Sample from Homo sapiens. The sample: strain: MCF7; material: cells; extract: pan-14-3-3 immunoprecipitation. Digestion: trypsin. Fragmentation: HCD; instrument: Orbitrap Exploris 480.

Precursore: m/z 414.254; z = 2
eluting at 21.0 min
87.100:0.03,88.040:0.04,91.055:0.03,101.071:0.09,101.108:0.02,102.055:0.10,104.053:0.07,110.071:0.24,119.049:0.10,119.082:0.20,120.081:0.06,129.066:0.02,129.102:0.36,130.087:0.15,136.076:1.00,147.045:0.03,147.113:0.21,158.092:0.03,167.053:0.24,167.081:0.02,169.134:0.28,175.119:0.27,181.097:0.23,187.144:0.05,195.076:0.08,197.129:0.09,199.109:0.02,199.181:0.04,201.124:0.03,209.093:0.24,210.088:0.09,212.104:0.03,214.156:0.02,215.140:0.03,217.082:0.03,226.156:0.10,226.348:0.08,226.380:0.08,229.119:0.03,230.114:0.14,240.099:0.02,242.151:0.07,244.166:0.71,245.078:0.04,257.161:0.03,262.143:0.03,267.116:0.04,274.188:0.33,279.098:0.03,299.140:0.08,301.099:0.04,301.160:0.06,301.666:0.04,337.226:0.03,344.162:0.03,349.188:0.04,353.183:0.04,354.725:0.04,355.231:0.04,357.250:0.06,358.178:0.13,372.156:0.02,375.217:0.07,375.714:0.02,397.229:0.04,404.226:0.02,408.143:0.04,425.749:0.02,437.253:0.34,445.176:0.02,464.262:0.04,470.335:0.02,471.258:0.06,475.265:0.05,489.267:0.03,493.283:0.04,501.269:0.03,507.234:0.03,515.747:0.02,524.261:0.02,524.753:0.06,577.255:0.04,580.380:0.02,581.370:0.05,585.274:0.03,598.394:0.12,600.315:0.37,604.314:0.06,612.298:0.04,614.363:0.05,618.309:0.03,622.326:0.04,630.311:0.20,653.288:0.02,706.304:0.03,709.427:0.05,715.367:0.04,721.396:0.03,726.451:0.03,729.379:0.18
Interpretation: TQQLIPK
Certainty: 0.99
Chemical formula: C37H66N10O11
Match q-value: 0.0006
Protein: Rho guanine nucleotide exchange factor 16 (ARHGEF16, Q5VV41)
Position in protein: 85-91
Taxon: Homo sapiens
Measured neutral mass: 826.493 Da
Termini: one end was not made by the enzyme
Stretches of unproven order: none
Peak labels: 147.11 y1, 244.17 y2, 357.25 y3, 470.34 y4, 598.39 y5, 726.45 y6, 230.11 b2, 471.26 b4, 129.10 y1-18, 130.09 y1-17, 226.16 y2-18, 581.37 y5-17, 709.43 y6-17, 212.10 b2-18, 101.07 immonium Q, 101.11 immonium K